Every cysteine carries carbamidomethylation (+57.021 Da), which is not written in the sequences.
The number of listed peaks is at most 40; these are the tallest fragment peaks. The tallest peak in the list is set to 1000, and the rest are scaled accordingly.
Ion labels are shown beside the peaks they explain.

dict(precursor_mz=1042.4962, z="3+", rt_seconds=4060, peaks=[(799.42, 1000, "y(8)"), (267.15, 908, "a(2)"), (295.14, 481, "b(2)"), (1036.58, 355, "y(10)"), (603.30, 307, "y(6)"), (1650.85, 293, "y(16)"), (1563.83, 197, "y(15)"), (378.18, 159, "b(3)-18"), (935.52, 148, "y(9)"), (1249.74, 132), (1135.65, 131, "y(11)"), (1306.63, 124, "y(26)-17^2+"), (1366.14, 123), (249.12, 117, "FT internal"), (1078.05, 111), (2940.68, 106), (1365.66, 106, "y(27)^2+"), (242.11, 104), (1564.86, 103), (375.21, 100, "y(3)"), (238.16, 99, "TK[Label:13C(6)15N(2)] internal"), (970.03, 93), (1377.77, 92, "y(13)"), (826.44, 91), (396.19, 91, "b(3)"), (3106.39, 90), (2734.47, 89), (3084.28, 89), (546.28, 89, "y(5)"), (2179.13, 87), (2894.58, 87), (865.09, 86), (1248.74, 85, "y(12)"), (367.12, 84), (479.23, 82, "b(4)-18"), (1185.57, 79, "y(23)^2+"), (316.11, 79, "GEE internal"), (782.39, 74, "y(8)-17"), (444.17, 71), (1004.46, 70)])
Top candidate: FFTTGSDSESESSLSGEELVTK[Label:13C(6)15N(2)]PVGGNYGK[Label:13C(6)15N(2)] (90%)
PTMs: a heavy SILAC label on K22 and a heavy SILAC label on K30 | Molecular formula: C122[13C]12H205N29[15N]4O52 | Calculated mass: 3124.4695 Da | Precursor error: -0.9 ppm | Backbone bonds with an ion: 14 of 29 | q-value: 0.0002 | Order not shown by the fragments: T4-D7, S8-L14, G16-E17, P23-V24, G26-N27, Y28-K30

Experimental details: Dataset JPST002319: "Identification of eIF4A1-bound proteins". Sampled organism(s): Homo sapiens. The sample: strain: HEK293; material: cells; extract: streptavidin pulldown; silac mix: light naive cells vs heavy SBP-tagged eIF4A1-expressing cells. Proteolytic enzyme: trypsin. MS/MS acquired on Q Exactive.